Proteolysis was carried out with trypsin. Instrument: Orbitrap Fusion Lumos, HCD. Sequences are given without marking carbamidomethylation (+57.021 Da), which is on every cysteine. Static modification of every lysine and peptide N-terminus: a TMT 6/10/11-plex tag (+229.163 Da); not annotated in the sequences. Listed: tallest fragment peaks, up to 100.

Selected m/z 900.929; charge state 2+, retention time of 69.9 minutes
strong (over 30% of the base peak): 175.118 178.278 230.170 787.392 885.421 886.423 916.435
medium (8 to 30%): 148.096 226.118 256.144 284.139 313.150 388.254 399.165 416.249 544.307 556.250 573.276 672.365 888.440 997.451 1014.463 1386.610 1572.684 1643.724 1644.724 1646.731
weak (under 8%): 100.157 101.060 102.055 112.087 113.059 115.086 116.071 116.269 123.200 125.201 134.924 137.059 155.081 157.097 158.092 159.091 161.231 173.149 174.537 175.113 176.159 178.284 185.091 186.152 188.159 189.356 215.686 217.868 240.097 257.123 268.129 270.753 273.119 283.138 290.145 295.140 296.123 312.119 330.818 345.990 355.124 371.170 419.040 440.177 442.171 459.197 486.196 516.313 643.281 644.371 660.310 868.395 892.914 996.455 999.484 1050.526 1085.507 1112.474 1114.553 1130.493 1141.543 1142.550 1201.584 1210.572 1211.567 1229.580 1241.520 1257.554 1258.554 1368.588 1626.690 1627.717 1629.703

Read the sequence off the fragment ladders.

Since the precursor at m/z 900.929 has charge 2+, its neutral mass is 1799.843 Da.

y ions, from the C-terminus, starting at water plus a proton (19.018):
y1 175.118: +156.100 = R
y2 290.145: +115.027 = D
y4 573.276: +283.131 = a gap (could be P + W, in either order)
y5 660.310: +87.034 = S
y7 885.421: +225.111 = a gap (could be P + Q, in either order)
y8 1014.463: +129.042 = E
y10 1257.554: +243.091 = a gap (could be D + Q, or E + N, or G + W, in either order)
What remains between the final y ion and the whole peptide (MH+)? 543.30 = a gap (could be Q + W, after taking off the terminal +229.16, in either order)

Reading the b ions from the N-terminus, with a proton (1.007) as the start:
b1 416.249: +415.242 = W with the terminal +229.16
b2 544.307: +128.058 = Q
b3 672.365: +128.058 = Q
b4 787.392: +115.027 = D
b5 916.435: +129.043 = E
b7 1141.543: +225.108 = a gap (could be P + Q, in either order)

These singly charged ions give only part of the sequence: WQQDE{225.108}S{283.131}DR.

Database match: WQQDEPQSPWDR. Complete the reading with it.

225.108: PQ, 225.111 by calculation
283.131: PW, 283.132 by calculation
The whole peptide comes to 1799.843 Da, against 1799.843 measured.

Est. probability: 99%
Ion assignments: 102.06 -> immonium E | 112.09 -> immonium R-NH3 | 157.10 -> internal SP-CO | 158.09 -> y1-NH3+ | 159.09 -> immonium W | 175.12 -> y1+ | 185.09 -> internal SP | 226.12 -> internal PQ | 230.17 -> tag ion | 256.14 -> internal PW-CO | 257.12 -> internal QQ | 273.12 -> y2-NH3+ | 284.14 -> internal PW | 290.15 -> y2+ | 295.14 -> internal PQS-H2O | 313.15 -> internal PQS | 371.17 -> internal SPW | 388.25 -> a1+ | 399.17 -> internal PWD | 416.25 -> b1+ | 459.20 -> y3-NH3+ | 486.20 -> internal SPWD | 516.31 -> a2+ | 544.31 -> b2+ | 556.25 -> y4-NH3+ | 573.28 -> y4+ | 643.28 -> y5-NH3+ | 644.37 -> a3+ | 660.31 -> y5+ | 672.37 -> b3+ | 787.39 -> b4+ | 868.40 -> y7-NH3+ | 885.42 -> y7+ | 886.42 -> y7+ 13C | 888.44 -> a5+ | 916.44 -> b5+ | 996.46 -> b6-NH3+ | 1014.46 -> y8+ | 1141.54 -> b7+ | 1210.57 -> b8-H2O+ | 1257.55 -> y10+ | 1258.55 -> y10+ 13C | 1368.59 -> y11-NH3+